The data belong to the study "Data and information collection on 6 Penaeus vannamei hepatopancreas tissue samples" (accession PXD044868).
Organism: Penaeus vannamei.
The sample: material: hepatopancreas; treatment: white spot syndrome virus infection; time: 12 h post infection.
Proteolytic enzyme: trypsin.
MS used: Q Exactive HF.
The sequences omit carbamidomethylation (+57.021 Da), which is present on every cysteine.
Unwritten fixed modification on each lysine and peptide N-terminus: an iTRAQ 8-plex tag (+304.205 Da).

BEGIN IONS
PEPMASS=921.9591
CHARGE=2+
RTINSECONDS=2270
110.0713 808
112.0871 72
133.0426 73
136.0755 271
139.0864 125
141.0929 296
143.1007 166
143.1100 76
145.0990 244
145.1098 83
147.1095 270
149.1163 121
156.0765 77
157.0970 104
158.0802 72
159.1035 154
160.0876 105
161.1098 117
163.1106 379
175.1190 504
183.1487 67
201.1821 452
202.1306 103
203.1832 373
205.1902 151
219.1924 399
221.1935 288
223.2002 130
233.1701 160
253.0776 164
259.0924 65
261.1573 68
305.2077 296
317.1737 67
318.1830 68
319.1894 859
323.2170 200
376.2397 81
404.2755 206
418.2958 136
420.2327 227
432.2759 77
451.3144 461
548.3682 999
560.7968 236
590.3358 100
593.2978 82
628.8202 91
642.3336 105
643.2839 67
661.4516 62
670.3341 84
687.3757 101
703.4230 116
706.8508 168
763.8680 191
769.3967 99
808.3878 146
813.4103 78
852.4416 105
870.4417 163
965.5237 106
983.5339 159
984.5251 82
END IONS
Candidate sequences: {"DSYVTIHYENVQA": "99%"}
Elemental formula: C75[13C]7H123N20[15N]O27
Backbone bonds with an ion: 10 of 12
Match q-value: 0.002
From protein: Metalloendopeptidase (Q20AS7)
Protein positions: 159-171
Measured neutral mass: 1841.904 Da
Residues the ladder does not order: S2-Y3, Q12-A13
Peaks accounted for:
- 420.2327: b1
- 670.3341: b3
- 769.3967: b4
- 870.4417: b5
- 983.5339: b6
- 560.7968: b7++
- 642.3336: b8++
- 706.8508: b9++
- 763.8680: b10++
- 813.4103: b11++
- 852.4416: b5-H2O
- 965.5237: b6-H2O
- 110.0713: imm H
- 136.0755: imm Y